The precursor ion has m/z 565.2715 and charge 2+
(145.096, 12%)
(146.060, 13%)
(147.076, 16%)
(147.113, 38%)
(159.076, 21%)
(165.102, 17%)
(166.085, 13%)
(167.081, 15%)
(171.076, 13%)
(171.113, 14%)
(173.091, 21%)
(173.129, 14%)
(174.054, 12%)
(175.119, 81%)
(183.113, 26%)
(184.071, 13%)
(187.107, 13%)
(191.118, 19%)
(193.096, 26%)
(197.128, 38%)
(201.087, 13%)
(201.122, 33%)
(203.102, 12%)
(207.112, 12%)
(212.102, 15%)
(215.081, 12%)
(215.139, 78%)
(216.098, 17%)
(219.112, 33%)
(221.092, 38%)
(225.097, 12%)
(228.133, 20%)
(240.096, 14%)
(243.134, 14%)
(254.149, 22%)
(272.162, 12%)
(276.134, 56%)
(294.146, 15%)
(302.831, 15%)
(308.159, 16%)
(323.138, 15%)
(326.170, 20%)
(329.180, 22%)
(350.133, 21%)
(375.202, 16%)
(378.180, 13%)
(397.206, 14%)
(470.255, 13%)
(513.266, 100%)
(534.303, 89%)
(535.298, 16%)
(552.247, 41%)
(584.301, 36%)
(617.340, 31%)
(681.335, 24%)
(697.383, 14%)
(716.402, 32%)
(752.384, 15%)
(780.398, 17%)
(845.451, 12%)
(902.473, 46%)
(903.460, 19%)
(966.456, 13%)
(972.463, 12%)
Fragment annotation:
534.303 → y4
175.119 → y1
902.473 → y8-CH4SO
221.092 → b2
716.402 → y6-CH4SO
617.340 → y5-CH4SO
193.096 → a2
681.335 → y5
350.133 → b3
780.398 → y6
966.456 → y8
845.451 → y7-CH4SO
Leading candidate: YGEVM[Oxidation]PVYR, firm
Modified residues: oxidation on M5
Chemical formula: C51H76N12O15S
Calculated mass: 1128.5274 Da
Bonds covered: 6 of 8
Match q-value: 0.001
Source protein: Protein TMED8 (TMED8, Q6PL24)
Protein's organism: Homo sapiens

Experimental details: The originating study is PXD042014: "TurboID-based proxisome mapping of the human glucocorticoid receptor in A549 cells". The sample under study is from Homo sapiens. The sample: strain: A549; material: cells; extract: streptavidin pull-down of biotinylated proteins. Proteolysis: trypsin. MS2 spectra: HCD, acquired on Q Exactive HF.